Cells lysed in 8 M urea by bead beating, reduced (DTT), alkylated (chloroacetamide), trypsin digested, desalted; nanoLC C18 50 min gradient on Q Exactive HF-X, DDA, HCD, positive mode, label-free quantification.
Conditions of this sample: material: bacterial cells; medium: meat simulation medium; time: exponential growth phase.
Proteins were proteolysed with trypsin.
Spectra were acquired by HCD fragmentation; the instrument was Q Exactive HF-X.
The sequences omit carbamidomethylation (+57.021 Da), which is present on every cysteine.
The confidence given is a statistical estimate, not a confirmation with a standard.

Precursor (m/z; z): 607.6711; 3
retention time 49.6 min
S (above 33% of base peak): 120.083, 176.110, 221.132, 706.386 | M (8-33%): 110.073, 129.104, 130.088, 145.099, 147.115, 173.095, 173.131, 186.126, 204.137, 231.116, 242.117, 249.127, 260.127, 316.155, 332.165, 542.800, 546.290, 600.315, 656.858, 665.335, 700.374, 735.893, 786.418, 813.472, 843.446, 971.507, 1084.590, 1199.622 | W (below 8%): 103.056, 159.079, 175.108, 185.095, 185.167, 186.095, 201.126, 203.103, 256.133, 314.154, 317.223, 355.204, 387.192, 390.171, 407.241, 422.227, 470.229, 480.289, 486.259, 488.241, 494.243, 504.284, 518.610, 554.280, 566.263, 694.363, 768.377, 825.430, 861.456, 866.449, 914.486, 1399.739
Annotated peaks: 110.07 -> immonium H, 120.08 -> immonium F, 129.10 -> y1-H2O, 130.09 -> y1-NH3, 147.12 -> y1, 159.08 -> a2, 204.14 -> y3++, 407.24 -> y7++, 422.23 -> b8-H2O++, 554.28 -> int(PATHF), 566.26 -> b5, 665.34 -> b6, 813.47 -> y7, 843.45 -> b8-H2O, 861.46 -> b8
Proposed peptides: {"ADIEHVPVFPATHFIK": 0.90}
PTMs: none | Theoretical neutral mass: 1819.9621 Da | Error: +16.1 ppm | Matched intensity: 29% | Cleavages seen: 6 of 15 | Organism: Carnobacterium divergens | Neutral mass: 1819.991 Da